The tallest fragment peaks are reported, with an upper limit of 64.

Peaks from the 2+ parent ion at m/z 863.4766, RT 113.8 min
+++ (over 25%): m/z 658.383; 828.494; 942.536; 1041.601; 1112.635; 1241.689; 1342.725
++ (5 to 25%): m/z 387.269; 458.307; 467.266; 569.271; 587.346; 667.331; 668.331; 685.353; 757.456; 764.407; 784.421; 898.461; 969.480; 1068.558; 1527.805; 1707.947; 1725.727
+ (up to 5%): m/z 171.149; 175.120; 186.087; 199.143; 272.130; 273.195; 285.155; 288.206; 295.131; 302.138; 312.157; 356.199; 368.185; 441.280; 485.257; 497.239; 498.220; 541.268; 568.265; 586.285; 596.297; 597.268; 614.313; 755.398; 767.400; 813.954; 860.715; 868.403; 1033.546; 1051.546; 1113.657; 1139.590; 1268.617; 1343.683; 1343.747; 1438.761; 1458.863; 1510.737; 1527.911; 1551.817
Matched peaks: y1 +R = 175.120, y2 +L = 288.206, y3 +V = 387.269, y4 +A = 458.307, y5 +E = 587.346, y6 +A = 658.383, y7 +V = 757.456, y8 +A = 828.494, y9 +N = 942.536, y10 +V = 1041.601, y11 +A = 1112.635, y12 +E = 1241.689, y13 +T = 1342.725, y15 +GQ = 1527.805, y15²⁺ = 764.407, y16²⁺ +V = 813.954, b2 +VV = 199.143, b6 = 614.313, b7 +A = 685.353, b8 +V = 784.421, b9 +N = 898.461, b11 +AV = 1068.558, b12 +A = 1139.590, b15 +EAV = 1438.761, b16 +L = 1551.817, y4-NH3 = 441.280, y15-H2O²⁺ = 755.398, b5-H2O = 467.266, b6-H2O = 596.297, b7-H2O = 667.331, b7-NH3 = 668.331, b8-NH3 = 767.400, b11-NH3 = 1051.546, a2 = 171.149, int GQ = 186.087, int VGQ = 285.155
Likeliest peptide: VVGQTEAVNAVAEAVLR
Chance of being right: 99%
Also possible: -
Chemical formula: C74H128N22O25; Precursor mass error: -2.0 ppm; Explained intensity: 82%; Bond coverage: 15 of 16; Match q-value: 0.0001; Measured neutral mass: 1724.939 Da

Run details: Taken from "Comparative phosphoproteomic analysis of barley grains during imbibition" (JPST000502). Conditions of this sample: organism: Hordeum vulgare; strain: Golden Promise; material: embryo; extract: phosphopeptide enrichment (HAMMOC, titania). The enzyme used for digestion was trypsin. Tandem mass spectra were obtained on TripleTOF 5600.